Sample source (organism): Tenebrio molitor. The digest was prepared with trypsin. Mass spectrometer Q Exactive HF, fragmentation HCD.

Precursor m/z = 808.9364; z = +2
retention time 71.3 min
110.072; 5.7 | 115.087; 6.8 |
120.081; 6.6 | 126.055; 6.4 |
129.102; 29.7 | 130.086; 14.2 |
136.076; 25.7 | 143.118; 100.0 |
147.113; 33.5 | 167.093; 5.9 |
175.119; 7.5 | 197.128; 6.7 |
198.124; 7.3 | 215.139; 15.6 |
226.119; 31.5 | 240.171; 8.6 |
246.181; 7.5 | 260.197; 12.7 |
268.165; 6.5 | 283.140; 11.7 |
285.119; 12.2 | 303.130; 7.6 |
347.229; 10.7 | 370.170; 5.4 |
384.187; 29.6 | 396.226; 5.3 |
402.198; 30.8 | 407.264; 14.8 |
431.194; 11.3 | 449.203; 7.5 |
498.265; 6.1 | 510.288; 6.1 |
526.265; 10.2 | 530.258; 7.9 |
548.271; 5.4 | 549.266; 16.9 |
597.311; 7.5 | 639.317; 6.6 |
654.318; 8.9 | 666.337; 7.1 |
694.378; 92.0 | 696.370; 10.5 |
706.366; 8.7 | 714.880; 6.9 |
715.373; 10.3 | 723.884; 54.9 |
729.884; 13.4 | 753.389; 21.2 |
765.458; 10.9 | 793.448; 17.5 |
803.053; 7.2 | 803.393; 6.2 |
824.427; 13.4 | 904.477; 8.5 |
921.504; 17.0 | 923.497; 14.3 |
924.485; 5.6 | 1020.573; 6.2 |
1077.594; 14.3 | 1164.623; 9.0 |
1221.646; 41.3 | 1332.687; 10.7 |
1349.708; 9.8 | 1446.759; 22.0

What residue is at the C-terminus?
It is lysine (K).

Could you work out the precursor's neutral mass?
Taking the proton mass 1.00728 off the m/z and then multiplying by 2 gives 1615.858 Da.

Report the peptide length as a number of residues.
Its length is 15 residues.

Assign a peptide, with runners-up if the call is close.
(cam)-IPQGSGVQVPSYTVK 0.85

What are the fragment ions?
147.113 y1+; 246.181 y2+; 347.229 y3+; 510.288 y4+; 694.378 y6+; 793.448 y7+; 921.504 y8+; 1020.573 y9+; 1077.594 y10+; 1164.623 y11+; 1221.646 y12+; 1349.708 y13+; 1446.759 y14+; 723.884 y14++; 268.165 b2+; 396.226 b3+; 696.370 b7+; 824.427 b8+; 923.497 b9+; 129.102 y1-H2O+; 130.086 y1-NH3+; 904.477 y8-NH3+; 1332.687 y13-NH3+; 714.880 y14-H2O++; 715.373 y14-NH3++; 143.118 a1+; 240.171 a2+; 197.128 internal VP; 198.124 internal PQ-CO; 226.119 internal PQ; 283.140 internal PQG; 370.170 internal PQGS; 449.203 internal PSYT; 526.265 internal PQGSGV; 548.271 internal PSYTV; 136.076 imm. Y

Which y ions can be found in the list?
y1, y2, y3, y4, y6, y7, y8, y9, y10, y11, y12, y13 and y14.